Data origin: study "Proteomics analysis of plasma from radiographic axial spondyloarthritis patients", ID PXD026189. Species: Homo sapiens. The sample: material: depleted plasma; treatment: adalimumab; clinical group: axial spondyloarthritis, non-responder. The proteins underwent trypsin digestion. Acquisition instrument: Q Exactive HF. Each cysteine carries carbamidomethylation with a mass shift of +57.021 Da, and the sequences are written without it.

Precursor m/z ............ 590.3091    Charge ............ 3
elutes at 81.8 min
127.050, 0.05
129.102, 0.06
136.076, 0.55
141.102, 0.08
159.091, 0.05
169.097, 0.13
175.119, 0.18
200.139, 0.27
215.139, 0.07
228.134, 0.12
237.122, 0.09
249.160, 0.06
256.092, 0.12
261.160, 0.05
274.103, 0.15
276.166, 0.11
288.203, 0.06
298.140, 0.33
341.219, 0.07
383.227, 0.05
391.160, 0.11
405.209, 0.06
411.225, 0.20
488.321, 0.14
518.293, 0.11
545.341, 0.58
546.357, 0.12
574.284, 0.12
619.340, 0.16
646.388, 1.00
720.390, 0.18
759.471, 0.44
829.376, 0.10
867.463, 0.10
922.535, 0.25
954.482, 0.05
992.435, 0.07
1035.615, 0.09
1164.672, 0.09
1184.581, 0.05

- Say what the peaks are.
  175.119 [y1] | 288.203 [y2] | 488.321 [y4] | 545.341 [y5] | 646.388 [y6] | 759.471 [y7] | 922.535 [y8] | 1035.615 [y9] | 1164.672 [y10] | 274.103 [b3] | 256.092 [b3-18] | 829.376 [b8-18] | 992.435 [b9-18] | 141.102 [int PA-28] | 169.097 [int PA] | 215.139 [int IT] | 298.140 [int PAE] | 411.225 [int PAEL] | 574.284 [int PAELY] | 136.076 [Y immonium]

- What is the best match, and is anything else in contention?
  GDTYPAELYITGSILR, 0.99